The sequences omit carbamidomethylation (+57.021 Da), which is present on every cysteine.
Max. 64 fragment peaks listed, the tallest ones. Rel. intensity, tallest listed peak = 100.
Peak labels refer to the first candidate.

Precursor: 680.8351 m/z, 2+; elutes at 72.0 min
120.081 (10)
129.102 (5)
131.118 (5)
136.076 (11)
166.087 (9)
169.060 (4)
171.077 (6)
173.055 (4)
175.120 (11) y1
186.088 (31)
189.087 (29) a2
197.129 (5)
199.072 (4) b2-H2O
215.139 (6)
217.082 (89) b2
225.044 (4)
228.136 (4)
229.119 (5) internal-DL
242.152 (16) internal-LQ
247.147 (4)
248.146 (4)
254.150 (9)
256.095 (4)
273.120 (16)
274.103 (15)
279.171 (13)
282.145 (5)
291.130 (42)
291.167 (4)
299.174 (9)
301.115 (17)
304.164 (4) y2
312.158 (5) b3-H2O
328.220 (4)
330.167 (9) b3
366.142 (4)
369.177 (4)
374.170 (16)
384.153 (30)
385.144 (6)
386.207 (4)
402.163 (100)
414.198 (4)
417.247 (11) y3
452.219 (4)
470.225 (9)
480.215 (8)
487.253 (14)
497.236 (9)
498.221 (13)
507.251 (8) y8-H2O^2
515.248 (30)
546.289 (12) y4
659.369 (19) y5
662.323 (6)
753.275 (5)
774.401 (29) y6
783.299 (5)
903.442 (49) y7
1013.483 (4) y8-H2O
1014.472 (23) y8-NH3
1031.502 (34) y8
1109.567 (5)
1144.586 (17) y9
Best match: SELQEDLELER
Conf.: 0.99
Other contenders: nothing close
Modified residues: none
Intensity explained: 42%
Protein: Myosin-9 isoform X1 (myh9b, A0AC58J082)
Residues: 1117-1127
Species: Danio rerio

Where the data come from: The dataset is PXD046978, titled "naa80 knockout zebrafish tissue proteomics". Organism: Danio rerio. Sample conditions: material: gut; genotype: wild type. Proteins were digested with trypsin. Data were collected with HCD fragmentation on Orbitrap Exploris 480.